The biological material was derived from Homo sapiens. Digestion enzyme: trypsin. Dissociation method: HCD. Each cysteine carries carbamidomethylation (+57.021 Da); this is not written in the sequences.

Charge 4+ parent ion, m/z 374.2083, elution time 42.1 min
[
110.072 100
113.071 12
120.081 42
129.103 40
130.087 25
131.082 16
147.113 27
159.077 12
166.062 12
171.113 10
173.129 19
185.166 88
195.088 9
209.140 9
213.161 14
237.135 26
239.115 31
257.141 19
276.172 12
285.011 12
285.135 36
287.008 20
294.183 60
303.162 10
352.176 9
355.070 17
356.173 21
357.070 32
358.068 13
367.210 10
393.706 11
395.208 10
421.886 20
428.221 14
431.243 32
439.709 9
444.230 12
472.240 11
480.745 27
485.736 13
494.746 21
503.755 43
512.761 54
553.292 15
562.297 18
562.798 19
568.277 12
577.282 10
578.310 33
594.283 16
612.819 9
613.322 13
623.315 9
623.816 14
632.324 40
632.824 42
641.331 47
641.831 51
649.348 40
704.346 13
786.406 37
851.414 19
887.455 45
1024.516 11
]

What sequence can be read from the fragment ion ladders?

The precursor ion at m/z 374.2083 carries charge 4+, so its neutral mass is 1492.804 Da.

Reading the y ions from the C-terminus, with water plus a proton (19.018) as the start:
y1 147.113: +128.095 = K
y2 294.183: +147.070 = F
y3 431.243: +137.060 = H
y4 578.310: +147.067 = F
y5 649.348: +71.038 = A
y6 786.406: +137.058 = H
y7 887.455: +101.049 = T
y8 1024.516: +137.061 = H
Delta (MH+ - last y): 469.30 = a gap (residues unknown)

Putting the steps together: <469.30>HTHAFHFK. This is not a full sequence.

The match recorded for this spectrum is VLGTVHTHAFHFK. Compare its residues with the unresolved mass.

The gap of 469.30 is VLGTV, calculated 469.290.
Total: 1492.794 Da calculated, 1492.804 Da from the precursor.

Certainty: 0.99
Labelled peaks:
m/z 147.113: y1
m/z 294.183: y2
m/z 431.243: y3
m/z 578.310: y4
m/z 649.348: y5
m/z 786.406: y6
m/z 393.706: y6^2
m/z 887.455: y7
m/z 444.230: y7^2
m/z 1024.516: y8
m/z 512.761: y8^2
m/z 562.297: y9^2
m/z 612.819: y10^2
m/z 641.331: y11^2
m/z 213.161: b2
m/z 129.103: y1-H2O
m/z 130.087: y1-NH3
m/z 276.172: y2-H2O
m/z 632.324: y5-NH3
m/z 503.755: y8-H2O^2
m/z 553.292: y9-H2O^2
m/z 185.166: a2
m/z 131.082: internal GT-CO
m/z 159.077: internal GT
m/z 171.113: internal LG
m/z 209.140: internal VH-CO
m/z 237.135: internal VH
m/z 239.115: internal HT
m/z 257.141: internal FH-CO
m/z 285.135: internal FH
m/z 356.173: internal HAF
m/z 395.208: internal GTVH
m/z 110.072: imm H
m/z 120.081: imm F
m/z 562.798: y9^2+i
m/z 613.322: y10^2+i
m/z 641.831: y11^2+i